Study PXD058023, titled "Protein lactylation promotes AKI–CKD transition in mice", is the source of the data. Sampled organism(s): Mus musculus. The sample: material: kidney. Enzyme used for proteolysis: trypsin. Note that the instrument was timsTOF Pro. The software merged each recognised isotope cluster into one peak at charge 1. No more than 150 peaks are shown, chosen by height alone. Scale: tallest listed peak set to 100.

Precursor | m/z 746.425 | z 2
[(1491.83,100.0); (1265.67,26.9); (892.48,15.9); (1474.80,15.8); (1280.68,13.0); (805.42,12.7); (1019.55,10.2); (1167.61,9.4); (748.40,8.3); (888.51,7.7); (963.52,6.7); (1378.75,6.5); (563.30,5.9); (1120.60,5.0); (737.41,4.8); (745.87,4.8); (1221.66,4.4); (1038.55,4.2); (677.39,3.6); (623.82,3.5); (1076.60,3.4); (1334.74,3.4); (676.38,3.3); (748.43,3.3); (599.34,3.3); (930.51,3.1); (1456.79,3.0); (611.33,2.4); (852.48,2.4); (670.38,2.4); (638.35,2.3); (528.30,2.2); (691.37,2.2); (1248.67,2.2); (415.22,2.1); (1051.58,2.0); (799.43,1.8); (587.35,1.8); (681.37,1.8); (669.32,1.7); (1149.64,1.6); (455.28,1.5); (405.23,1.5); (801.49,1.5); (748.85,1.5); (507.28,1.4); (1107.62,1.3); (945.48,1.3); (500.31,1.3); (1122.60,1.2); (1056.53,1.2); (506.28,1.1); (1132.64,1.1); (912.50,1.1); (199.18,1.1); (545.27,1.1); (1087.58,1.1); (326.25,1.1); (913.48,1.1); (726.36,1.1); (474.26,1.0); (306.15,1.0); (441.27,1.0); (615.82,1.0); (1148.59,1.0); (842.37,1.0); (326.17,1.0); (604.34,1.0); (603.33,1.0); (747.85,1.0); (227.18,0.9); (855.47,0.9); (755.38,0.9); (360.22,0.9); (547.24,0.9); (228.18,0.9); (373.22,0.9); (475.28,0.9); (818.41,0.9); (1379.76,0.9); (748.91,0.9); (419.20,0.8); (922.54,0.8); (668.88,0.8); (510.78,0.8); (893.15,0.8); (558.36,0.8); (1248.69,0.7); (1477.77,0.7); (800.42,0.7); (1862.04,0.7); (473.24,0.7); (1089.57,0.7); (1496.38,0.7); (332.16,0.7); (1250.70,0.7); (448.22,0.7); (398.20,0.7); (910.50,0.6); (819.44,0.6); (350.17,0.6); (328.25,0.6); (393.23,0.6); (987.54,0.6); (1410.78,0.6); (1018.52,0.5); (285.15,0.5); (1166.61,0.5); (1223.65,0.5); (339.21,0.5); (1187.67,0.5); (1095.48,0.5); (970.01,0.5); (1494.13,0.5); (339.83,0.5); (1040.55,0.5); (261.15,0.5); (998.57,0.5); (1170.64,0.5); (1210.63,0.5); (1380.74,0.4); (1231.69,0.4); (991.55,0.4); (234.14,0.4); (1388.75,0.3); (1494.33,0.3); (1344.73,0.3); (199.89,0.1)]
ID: ILVDYSK[hydroxyisobutyryl]NLVNK
Confidence: 90%
Mods: hydroxyisobutyrylation on K7
Formula: C68H114N16O21
Specificity: one end was not made by the enzyme
Residues whose order the peaks leave open: N11-K12
Annotated peaks: 261.15 [y2], 360.22 [y3], 587.35 [y5], 801.49 [y6], 888.51 [y7], 1051.58 [y8], 1166.61 [y9], 1265.67 [y10], 1378.75 [y11], 227.18 [b2], 326.25 [b3], 441.27 [b4], 604.34 [b5], 691.37 [b6], 1019.55 [b8], 1132.64 [b9], 1231.69 [b10], 1148.59 [y9-H2O], 681.37 [y11-NH3(2+)], 199.18 [a2], 737.41 [p-H2O(2+)], 1379.76 [y11+i]